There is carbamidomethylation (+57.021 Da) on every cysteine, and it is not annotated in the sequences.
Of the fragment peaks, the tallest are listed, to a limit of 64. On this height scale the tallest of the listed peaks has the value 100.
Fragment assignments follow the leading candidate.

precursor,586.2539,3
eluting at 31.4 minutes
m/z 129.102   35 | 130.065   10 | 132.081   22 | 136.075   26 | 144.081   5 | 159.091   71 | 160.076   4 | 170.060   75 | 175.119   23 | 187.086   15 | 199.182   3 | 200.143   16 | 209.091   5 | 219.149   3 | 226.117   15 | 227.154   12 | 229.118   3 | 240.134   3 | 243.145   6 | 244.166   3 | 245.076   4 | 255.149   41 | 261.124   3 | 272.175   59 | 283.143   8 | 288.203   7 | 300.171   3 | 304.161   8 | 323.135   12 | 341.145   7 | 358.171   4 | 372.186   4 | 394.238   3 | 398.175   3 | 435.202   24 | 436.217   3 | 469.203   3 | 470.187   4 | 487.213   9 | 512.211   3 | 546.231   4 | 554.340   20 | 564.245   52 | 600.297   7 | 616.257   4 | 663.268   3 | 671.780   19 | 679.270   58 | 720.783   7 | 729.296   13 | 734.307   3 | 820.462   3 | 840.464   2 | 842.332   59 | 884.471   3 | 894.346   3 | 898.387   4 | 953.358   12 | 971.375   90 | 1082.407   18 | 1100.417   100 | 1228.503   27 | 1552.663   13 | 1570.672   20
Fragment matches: 1100.417 [y8], 971.375 [y7], 159.091 [immonium W], 272.175 [a2], 842.332 [y6], 679.270 [y5], 564.245 [y4], 1228.503 [y9], 136.075 [immonium Y], 435.202 [y3], 175.119 [y1], 1570.672 [y12], 671.780 [y10(2+)], 1082.407 [y8-H2O], 729.296 [y11(2+)], 1552.663 [y12-H2O], 953.358 [y7-H2O], 487.213 [internal DNKE], 304.161 [y2], 720.783 [y11-NH3(2+)], 243.145 [internal NK], 546.231 [y4-H2O], 898.387 [b7-NH3], 358.171 [internal DNK], 372.186 [internal NKE], 245.076 [internal DE], 663.268 [y10-NH3(2+)], 229.118 [internal ID], 300.171 [b2], 512.211 [b4-NH3]
ID: WIDNKEEYDEMER (confidence 0.99)
Modified residues: none
Precursor mass error: -0.7 ppm
Intensity explained: 67%
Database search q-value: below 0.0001
Protein match: GPN-loop GTPase 2 (SMACR_04765, A0A8S9A4F8)
Location: 290-302
Organism: Sordaria macrospora
Measured neutral mass: 1755.740 Da
Stretches of unproven order: none

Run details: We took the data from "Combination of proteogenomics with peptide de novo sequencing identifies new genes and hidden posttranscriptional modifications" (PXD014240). Biological source: Sordaria macrospora. Recorded for this sample: strain: R19027 (wild type); genotype: wild type; genome: PRJNA391581; material: mycelium; time: 7 days; medium: BMM liquid medium; method: trypsin digestion, pH 8. The enzyme used for digestion was trypsin.